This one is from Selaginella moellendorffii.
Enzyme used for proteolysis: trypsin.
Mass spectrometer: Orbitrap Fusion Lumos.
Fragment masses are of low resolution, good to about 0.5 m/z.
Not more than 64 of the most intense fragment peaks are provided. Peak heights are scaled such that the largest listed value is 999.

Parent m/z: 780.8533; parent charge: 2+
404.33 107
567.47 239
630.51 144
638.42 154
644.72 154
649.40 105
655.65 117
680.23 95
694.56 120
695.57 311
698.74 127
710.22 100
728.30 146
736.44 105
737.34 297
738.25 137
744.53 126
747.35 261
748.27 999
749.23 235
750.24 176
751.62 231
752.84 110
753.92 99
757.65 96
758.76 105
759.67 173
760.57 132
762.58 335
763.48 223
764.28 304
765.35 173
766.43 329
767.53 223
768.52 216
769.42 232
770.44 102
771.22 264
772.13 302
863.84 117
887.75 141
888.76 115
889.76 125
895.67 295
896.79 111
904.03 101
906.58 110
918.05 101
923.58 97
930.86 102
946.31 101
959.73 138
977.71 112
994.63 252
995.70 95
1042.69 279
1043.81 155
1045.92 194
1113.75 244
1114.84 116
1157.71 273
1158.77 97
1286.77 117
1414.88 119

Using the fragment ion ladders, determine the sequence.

The neutral mass calculated from the precursor m/z 780.8533 and charge 2+ is 1559.692 Da.

Beginning at water plus a proton (19.018), read the y ions from the C-terminus:
y ion 404.33: +385.31 = a stretch of undetermined residues
y ion 567.47: +163.14 = Y
y ion 638.42: +70.95 = A
y ion 766.43: +128.01 = K/Q
y ion 895.67: +129.24 = E
y ion 1042.69: +147.02 = F
y ion 1113.75: +71.06 = A
MH+ minus the last y ion: 446.95 = a stretch of undetermined residues

b ladder (N-terminus first), start = proton (1.007):
b ion 923.58: +922.57 = a stretch of undetermined residues
b ion 994.63: +71.05 = A
b ion 1157.71: +163.08 = Y
b ion 1286.77: +129.06 = E
b ion 1414.88: +128.11 = K/Q
Final b -> MH+ less water: 127.81 = K/Q

So far the sequence reads <446.95>AFE(K/Q)AYE(K/Q)(K/Q), with masses in place of the unread parts.

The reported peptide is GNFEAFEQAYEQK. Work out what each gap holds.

GNFE accounts for the 446.95 gap (calc. 447.175).
Whole peptide: calculated 1559.689 Da, measured 1559.692.

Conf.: 0.99
Ion assignments: [(404.33, "y3"), (567.47, "y4"), (638.42, "y5"), (766.43, "y6"), (895.67, "y7"), (1042.69, "y8"), (1113.75, "y9"), (695.57, "y11^2"), (923.58, "b8"), (994.63, "b9"), (1157.71, "b10"), (1286.77, "b11"), (1414.88, "b12"), (649.40, "b6-17"), (906.58, "b8-17"), (772.13, "prec-18^2"), (896.79, "y7+i"), (995.70, "b9+i"), (1043.81, "y8+i"), (1114.84, "y9+i"), (1158.77, "b10+i")]